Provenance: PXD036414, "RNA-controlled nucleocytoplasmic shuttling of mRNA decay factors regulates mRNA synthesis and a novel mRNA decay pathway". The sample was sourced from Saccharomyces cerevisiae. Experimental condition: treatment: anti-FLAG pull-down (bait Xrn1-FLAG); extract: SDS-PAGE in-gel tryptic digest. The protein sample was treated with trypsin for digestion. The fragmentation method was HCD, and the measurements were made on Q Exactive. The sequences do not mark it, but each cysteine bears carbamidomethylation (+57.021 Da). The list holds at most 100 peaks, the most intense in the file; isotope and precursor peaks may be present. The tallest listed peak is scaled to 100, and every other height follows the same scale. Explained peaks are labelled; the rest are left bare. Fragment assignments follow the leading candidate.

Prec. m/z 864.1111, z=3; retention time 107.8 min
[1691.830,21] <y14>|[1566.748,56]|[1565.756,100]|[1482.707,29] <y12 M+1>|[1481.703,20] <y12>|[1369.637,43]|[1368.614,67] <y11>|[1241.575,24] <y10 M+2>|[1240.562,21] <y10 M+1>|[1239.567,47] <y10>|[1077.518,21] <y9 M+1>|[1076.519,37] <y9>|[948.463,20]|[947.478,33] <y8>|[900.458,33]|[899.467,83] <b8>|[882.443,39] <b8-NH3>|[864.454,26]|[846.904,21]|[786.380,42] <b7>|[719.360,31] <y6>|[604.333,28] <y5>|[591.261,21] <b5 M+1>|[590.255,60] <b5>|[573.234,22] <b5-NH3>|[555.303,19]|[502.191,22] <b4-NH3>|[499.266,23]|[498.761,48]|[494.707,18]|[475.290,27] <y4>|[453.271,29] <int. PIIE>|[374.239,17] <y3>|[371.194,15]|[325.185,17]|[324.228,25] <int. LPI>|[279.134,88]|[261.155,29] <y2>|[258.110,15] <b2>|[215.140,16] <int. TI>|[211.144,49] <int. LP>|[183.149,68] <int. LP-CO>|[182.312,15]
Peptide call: QENFAPVLPIIEYEDLDETINK (confidence 90%)
Molecular formula: C117H180N26O40
Calculated mass: 2589.2850 Da
Mass error: +10.2 ppm
Intensity explained: 63%
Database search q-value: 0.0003
Taxon: Saccharomyces cerevisiae